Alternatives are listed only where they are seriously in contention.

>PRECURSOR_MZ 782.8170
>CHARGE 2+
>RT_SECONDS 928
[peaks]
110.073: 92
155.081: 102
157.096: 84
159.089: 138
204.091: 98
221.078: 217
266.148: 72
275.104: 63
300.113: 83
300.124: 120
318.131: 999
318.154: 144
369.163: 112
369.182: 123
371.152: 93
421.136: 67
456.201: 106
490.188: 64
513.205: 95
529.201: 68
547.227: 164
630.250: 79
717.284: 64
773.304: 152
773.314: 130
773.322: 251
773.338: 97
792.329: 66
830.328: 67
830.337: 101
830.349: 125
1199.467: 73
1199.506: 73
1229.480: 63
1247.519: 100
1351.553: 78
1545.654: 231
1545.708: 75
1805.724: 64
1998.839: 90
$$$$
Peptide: GTSDWTSGPPASCPSD
ID confidence: very likely
Lower-ranked matches: -
Elemental formula: C64H93N17O27S
Error: +3.0 ppm
Explained intensity: 46%
Bonds covered: 5 of 15
Protein's organism: Homo sapiens
Peaks accounted for: 155.08 int GP, 159.09 immonium W, 221.08 y2, 300.12 y3-H2O, 318.13 y3, 421.14 y4, 529.20 b5-H2O, 630.25 b6-H2O, 717.28 b7-H2O, 773.31 y8, 792.33 b8, 830.34 y9, 1229.48 b13-H2O, 1247.52 b13

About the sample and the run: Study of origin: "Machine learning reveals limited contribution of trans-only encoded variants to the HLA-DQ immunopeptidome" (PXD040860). In terms of species, the sample is from Homo sapiens. Experimental condition: run type: fraction series; strain: IHW09090; material: HLA-homozygous B lymphoblastoid cells; medium: RPMI with 15% fetal bovine serum and sodium pyruvate; extract: HLA-DQ-bound peptides (SPVL3 antibody affinity eluate); fraction: RP-HPLC fraction 18. The analysis was done without digesting the sample with a protease. The instrument in this experiment was TripleTOF 5600.